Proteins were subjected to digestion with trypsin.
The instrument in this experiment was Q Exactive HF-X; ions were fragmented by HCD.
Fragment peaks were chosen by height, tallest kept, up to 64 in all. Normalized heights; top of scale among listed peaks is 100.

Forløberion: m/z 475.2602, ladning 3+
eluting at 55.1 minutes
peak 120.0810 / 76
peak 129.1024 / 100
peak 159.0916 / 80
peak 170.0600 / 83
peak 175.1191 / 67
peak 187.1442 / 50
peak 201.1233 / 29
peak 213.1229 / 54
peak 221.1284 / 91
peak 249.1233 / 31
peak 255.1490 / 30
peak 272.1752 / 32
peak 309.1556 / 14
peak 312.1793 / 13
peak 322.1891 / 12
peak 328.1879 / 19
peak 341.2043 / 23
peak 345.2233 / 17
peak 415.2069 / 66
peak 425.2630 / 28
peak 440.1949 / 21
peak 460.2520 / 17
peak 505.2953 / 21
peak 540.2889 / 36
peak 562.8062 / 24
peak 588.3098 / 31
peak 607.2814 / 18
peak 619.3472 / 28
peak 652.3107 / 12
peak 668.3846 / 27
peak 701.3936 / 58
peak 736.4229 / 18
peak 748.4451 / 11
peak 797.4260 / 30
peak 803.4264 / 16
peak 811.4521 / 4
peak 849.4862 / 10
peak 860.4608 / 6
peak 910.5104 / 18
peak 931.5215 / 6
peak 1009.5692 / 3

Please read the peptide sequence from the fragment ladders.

Precursor record: m/z 475.2602 | charge 3+ | neutral mass 1422.759 Da.

y ladder as read from the C-terminus, with water plus a proton (19.018) as the base:
y1 175.1191: +156.1013 = R
y2 312.1793: +137.0602 = H
y3 425.2630: +113.0837 = L/I
y4 540.2889: +115.0259 = D
y5 668.3846: +128.0957 = K
y6 797.4260: +129.0414 = E
y7 910.5104: +113.0844 = L/I
Taking the last y ion from MH+ leaves 513.26 = unidentified residues

Reading, N- to C-terminus: <513.26>LEKDLHR (unresolved stretches are given as masses). L stands for leucine or isoleucine, which have the same mass.

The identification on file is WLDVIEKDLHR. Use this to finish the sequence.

513.26: WLDV, 513.259 by calculation
Calculated mass 1422.762 Da; observed 1422.759 Da.

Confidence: firm, 99%
Peak labels:
immonium W	159.0916
y1	175.1191
y4	540.2889
a2	272.1752
y6	797.4260
y10++	619.3472
y3	425.2630
y5	668.3846
y9++	562.8062
y8++	505.2953
int(LDV)	328.1879
y7	910.5104
y2	312.1793